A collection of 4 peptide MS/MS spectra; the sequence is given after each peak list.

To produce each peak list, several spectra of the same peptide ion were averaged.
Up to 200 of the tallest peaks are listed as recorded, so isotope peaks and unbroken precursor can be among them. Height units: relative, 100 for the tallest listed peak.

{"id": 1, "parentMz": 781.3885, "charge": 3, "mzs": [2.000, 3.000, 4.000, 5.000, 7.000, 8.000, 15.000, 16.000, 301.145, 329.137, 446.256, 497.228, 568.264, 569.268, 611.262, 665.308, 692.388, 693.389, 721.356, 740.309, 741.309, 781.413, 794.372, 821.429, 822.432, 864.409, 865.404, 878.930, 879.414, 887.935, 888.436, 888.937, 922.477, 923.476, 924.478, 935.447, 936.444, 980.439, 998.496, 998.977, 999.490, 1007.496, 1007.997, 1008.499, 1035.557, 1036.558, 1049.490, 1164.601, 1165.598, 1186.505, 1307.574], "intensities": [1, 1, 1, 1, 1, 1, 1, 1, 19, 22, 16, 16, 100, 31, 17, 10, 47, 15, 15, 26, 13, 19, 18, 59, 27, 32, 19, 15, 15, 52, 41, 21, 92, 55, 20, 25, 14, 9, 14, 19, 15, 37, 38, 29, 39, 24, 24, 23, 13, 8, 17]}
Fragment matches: 568.264 (b(7)), 922.477 (y(8)), 821.429 (y(7)), 923.476 (y(8) M+1), 887.935 (y(16)++), 692.388 (y(6)), 888.436 (y(16)++ M+1), 1035.557 (y(9)), 1007.997 (y(19)++ M+1), 1007.496 (y(19)++), 864.409 (b(10)), 569.268 (b(7) M+1), 1008.499 (y(19)++ M+2), 822.432 (y(7) M+1), 935.447 (b(11)), 1036.558 (y(9) M+1), 1049.490 (b(12)), 1164.601 (y(10)), 329.137 (b(4)), 888.937 (y(16)++ M+2), 924.478 (y(8) M+2), 865.404 (b(10) M+1), 301.145 (a(4)), 998.977 (y(19)-NH3++), 1307.574 (b(14)), 611.262 (int(PQAANE)), 446.256 (y(4)), 497.228 (b(6)), 999.490 (y(19)-NH3++ M+1), 693.389 (y(6) M+1), 879.414 (y(16)-NH3++), 878.930 (y(16)-H2O++), 936.444 (b(11) M+1), 998.496 (y(19)-H2O++), 1165.598 (y(10) M+1), 665.308 (b(8))
Best match: AAGEPAAPQAANEELTEFVDALK
Est. probability: 0.99
Alternative assignments: none
Calculated mass: 2341.1438 Da; Order not shown by the fragments: A1-E4, P5-A6, Q9-A10, F18-V19, D20-K23

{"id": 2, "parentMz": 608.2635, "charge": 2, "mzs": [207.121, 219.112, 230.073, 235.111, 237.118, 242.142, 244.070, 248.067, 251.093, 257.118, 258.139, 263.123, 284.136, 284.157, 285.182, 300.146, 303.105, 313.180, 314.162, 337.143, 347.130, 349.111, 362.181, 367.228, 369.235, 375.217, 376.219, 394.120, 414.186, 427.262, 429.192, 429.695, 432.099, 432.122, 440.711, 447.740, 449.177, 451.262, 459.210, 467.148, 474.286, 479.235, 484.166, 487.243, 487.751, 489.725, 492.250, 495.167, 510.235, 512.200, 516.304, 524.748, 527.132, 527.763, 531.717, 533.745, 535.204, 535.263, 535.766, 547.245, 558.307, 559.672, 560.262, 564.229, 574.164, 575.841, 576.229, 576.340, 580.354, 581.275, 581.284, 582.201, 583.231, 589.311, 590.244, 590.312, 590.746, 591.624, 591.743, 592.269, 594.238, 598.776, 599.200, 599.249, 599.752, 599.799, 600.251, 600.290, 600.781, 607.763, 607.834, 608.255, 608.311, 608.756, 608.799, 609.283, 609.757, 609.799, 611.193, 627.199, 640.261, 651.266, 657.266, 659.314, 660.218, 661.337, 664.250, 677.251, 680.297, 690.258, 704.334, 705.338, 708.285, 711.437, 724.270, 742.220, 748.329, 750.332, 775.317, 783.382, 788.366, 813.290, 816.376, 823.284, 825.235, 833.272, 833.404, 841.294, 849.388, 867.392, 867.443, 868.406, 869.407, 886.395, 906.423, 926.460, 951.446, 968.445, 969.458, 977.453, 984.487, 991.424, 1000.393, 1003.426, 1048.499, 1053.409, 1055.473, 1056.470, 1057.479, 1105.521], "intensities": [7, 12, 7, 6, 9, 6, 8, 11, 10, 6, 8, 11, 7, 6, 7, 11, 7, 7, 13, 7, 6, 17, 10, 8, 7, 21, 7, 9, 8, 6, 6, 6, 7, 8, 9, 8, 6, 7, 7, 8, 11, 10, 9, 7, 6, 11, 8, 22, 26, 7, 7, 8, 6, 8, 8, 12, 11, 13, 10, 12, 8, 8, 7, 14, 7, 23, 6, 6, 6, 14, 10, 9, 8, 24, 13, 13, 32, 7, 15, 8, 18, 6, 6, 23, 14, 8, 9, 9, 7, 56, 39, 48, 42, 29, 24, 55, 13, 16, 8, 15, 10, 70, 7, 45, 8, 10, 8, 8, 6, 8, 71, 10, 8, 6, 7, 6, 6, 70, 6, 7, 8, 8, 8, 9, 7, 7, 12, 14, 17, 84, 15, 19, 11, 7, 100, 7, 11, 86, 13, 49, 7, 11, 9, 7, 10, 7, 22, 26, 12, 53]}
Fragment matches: 968.445 (y(8)), 867.392 (y(7)), 704.334 (y(6)), 608.255 (parent++), 608.756 (parent++ M+1), 1056.470 (y(9) M+1), 589.311 (y(5)), 599.249 (parent-H2O++), 495.167 (int(TYDD)), 1055.473 (y(9)), 375.217 (y(3)), 868.406 (y(7) M+1), 849.388 (y(7)-H2O), 349.111 (b(3)), 627.199 (b(5)), 599.752 (parent-H2O++ M+1), 841.294 (b(7)), 314.162 (int(DVV)), 590.312 (y(5) M+1), 969.458 (y(8) M+1), 1057.479 (y(9) M+2), 474.286 (y(4)), 248.067 (b(2)), 869.407 (y(7) M+2), 705.338 (y(6) M+1), 823.284 (b(7)-H2O), 394.120 (int(YDD)), 600.251 (parent-H2O++ M+2), 258.139 (y(2)-H2O), 813.290 (a(7)), 376.219 (y(3) M+1), 599.200 (a(5)), 742.220 (b(6)), 429.192 (int(DDVV))
Best match: C(cam)STYDDVVEK
Est. probability: 0.99
Alternative assignments: none
Calculated mass: 1214.5125 Da; Order not shown by the fragments: V8-K10

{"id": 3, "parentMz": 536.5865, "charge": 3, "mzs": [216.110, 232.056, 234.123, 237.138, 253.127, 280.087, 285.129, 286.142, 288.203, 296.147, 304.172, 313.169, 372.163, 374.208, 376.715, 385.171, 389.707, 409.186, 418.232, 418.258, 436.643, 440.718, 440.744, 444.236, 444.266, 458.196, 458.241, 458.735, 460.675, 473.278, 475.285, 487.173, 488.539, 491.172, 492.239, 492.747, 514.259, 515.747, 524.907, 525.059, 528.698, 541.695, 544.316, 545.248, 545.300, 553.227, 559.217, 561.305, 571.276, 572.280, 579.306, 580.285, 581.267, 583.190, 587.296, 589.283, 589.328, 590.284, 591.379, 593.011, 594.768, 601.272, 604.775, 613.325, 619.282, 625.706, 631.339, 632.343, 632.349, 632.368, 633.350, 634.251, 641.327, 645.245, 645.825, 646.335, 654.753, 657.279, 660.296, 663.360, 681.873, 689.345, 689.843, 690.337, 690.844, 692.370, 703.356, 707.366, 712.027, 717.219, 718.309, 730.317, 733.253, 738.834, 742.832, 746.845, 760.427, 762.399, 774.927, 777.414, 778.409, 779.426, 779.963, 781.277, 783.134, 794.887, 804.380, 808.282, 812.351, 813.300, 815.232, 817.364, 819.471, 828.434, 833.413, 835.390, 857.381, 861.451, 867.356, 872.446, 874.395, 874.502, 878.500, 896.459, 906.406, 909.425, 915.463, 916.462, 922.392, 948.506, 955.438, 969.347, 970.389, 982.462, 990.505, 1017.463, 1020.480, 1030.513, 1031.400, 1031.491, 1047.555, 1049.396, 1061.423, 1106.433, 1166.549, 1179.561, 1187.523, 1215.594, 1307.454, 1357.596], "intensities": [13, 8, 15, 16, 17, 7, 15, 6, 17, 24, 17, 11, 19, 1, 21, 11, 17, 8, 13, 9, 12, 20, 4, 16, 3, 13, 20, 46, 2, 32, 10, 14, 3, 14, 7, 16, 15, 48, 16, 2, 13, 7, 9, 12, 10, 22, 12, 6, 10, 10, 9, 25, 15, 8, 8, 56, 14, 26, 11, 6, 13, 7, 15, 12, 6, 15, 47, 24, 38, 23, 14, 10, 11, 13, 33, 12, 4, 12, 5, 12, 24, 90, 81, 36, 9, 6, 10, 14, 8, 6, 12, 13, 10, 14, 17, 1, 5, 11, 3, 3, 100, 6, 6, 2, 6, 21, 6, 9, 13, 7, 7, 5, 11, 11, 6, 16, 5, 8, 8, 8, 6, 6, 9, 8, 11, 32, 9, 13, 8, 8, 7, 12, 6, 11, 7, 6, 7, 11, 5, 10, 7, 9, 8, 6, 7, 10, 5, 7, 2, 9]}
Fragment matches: 778.409 (y(7)), 689.345 (y(12)++), 689.843 (y(12)++ M+1), 589.283 (y(10)++), 515.747 (y(9)++), 631.339 (y(6)), 632.349 (y(6) M+1), 690.337 (y(12)++ M+2), 645.825 (y(11)++), 473.278 (y(4)), 580.285 (y(10)-H2O++), 632.343 (y(6) M+1), 458.241 (y(8)++), 372.163 (int(HFS)), 389.707 (y(7)++), 237.138 (y(4)++), 633.350 (y(6) M+2), 559.217 (b(10)-H2O++), 613.325 (y(6)-H2O), 646.335 (y(11)++ M+1), 1030.513 (y(9)), 915.463 (y(8)), 690.844 (y(12)++ M+3), 544.316 (y(5)), 286.142 (y(2)-NH3), 374.208 (y(3)), 746.845 (y(13)++)
Best match: DDSLFDHFSAVAQR
Est. probability: 0.99
Alternative assignments: none
Calculated mass: 1606.7376 Da; Order not shown by the fragments: A12-R14

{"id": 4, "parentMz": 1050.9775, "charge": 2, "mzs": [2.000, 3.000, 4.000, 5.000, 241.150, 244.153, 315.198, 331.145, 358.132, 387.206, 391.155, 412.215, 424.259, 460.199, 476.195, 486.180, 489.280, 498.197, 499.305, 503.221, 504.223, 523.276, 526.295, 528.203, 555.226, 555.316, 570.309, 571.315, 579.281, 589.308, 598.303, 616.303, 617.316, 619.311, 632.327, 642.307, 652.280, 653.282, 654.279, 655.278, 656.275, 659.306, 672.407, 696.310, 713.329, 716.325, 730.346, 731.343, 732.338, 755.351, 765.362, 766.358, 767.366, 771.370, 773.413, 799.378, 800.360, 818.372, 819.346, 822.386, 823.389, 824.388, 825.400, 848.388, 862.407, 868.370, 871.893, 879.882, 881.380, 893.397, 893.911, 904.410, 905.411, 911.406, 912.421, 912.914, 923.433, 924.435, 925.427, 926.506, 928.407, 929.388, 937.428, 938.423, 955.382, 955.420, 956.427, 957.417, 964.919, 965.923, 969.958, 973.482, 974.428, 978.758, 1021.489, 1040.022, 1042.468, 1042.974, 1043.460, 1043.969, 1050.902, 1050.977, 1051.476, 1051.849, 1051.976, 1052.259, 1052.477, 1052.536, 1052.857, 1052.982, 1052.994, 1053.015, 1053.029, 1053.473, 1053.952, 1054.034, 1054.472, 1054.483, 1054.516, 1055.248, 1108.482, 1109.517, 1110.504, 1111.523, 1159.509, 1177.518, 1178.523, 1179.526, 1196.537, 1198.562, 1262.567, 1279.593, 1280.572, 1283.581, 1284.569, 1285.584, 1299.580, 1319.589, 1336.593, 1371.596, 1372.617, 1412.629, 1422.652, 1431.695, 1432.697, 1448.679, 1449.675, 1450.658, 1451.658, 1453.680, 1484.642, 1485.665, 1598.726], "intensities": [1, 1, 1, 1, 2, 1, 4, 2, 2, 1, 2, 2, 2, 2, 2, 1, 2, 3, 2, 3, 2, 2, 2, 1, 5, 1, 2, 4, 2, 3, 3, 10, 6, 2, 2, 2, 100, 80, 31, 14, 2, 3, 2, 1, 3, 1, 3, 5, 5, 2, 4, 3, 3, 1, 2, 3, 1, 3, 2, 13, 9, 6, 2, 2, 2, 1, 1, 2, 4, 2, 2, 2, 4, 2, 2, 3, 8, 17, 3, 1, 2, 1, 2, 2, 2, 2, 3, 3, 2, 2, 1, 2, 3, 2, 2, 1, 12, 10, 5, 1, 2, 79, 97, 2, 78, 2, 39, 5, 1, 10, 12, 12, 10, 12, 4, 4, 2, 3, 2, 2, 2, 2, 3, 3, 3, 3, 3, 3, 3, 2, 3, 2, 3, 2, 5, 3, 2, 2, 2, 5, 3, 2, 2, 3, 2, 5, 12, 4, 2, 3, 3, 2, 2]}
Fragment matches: 652.280 (y(5)), 1051.476 (parent++ M+1), 653.282 (y(5) M+1), 1050.977 (parent++), 1051.976 (parent++ M+2), 1052.477 (parent++ M+3), 654.279 (y(5) M+2), 655.278 (y(5) M+3), 822.386 (y(7)), 1449.675 (b(14)), 1042.468 (parent-NH3++), 1042.974 (parent-NH3++ M+1), 616.303 (b(6)), 823.389 (y(7) M+1), 923.433 (y(8)), 617.316 (b(6) M+1), 824.388 (y(7) M+2), 1043.460 (parent-NH3++ M+2), 555.226 (y(4)), 731.343 (b(7)), 905.411 (b(9)), 765.362 (y(6)), 1450.658 (b(14) M+1), 818.372 (b(8)), 766.358 (y(6) M+1), 498.197 (y(3)), 503.221 (b(5)), 598.303 (b(6)-H2O), 1179.526 (y(10)-NH3), 974.428 (b(10)-H2O), 713.329 (b(7)-H2O), 1262.567 (b(12)-NH3), 767.366 (y(6) M+2), 956.427 (y(17)-NH3++), 1196.537 (y(10)), 1431.695 (b(14)-H2O), 879.882 (y(15)++), 1283.581 (y(11)), 1598.726 (y(14)), 1336.593 (b(13)), 1485.665 (y(13)), 1109.517 (y(9)), 1432.697 (b(14)-H2O M+1), 504.223 (b(5) M+1), 1451.658 (b(14) M+2), 1279.593 (b(12)), 642.307 (y(11)++), 964.919 (y(17)++), 331.145 (int(GLC(cam))), 825.400 (y(7) M+3), 1319.589 (b(13)-NH3), 387.206 (int(LC(cam)I)), 1043.969 (parent-NH3++ M+3), 800.360 (b(8)-H2O)
Best match: ATGLC(cam)IN(deam)SSSWTGIPGYC(cam)R
Est. probability: 0.99
Alternative assignments: none
Calculated mass: 2099.9405 Da; Taxon: Zea mays; Order not shown by the fragments: A1-T2, G3-L4, Y17-R19

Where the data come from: In terms of species, the sample is from Zea mays. Precursors were fragmented using CID.